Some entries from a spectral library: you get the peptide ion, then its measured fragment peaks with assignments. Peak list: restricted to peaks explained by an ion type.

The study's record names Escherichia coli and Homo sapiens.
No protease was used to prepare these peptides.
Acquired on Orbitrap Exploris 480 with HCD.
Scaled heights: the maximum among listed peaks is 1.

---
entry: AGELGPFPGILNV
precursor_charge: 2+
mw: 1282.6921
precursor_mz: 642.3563
mz: [118.087,120.081,129.066,215.102,232.129,258.109,268.165,300.154,381.251,495.293,612.372,644.338,672.335,826.410,911.496,939.494,1052.586]
I: [0.17,0.72,0.28,0.50,0.61,0.64,0.46,0.16,0.34,0.24,1.00,0.17,0.34,0.41,0.17,0.59,0.16]
ion: ["y1","imm. F","b2","y2-NH3","y2","b3","int(LGP)","int(GEL)","int(PGIL)","int(PGILN)","y6","a7","b7","b9","a10","b10","b11"]
Estimated confidence: 0.99